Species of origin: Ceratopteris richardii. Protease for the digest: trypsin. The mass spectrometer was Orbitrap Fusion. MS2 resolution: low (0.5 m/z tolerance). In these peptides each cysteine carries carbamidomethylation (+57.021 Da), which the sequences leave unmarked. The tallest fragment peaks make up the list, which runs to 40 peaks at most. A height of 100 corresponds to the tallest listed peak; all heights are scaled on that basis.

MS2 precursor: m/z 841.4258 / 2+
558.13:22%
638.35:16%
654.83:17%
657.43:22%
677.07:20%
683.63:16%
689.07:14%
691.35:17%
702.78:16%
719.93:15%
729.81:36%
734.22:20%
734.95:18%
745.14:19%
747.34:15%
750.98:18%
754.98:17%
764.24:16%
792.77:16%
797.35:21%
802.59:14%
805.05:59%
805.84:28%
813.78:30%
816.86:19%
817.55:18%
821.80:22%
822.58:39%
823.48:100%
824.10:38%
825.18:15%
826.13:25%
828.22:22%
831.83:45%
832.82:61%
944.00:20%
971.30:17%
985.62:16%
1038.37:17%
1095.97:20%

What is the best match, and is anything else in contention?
{"ATEFDFDQAVSVKPK": "confident"}

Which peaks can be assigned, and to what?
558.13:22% y5
638.35:16% ?
654.83:17% ?
657.43:22% y6
677.07:20% ?
683.63:16% ?
689.07:14% ?
691.35:17% ?
702.78:16% ?
719.93:15% ?
729.81:36% ?
734.22:20% ?
734.95:18% ?
745.14:19% ?
747.34:15% ?
750.98:18% ?
754.98:17% ?
764.24:16% ?
792.77:16% ?
797.35:21% ?
802.59:14% ?
805.05:59% ?
805.84:28% ?
813.78:30% ?
816.86:19% ?
817.55:18% ?
821.80:22% ?
822.58:39% ?
823.48:100% ?
824.10:38% ?
825.18:15% ?
826.13:25% b7
828.22:22% ?
831.83:45% ?
832.82:61% ?
944.00:20% ?
971.30:17% y9
985.62:16% ?
1038.37:17% ?
1095.97:20% ?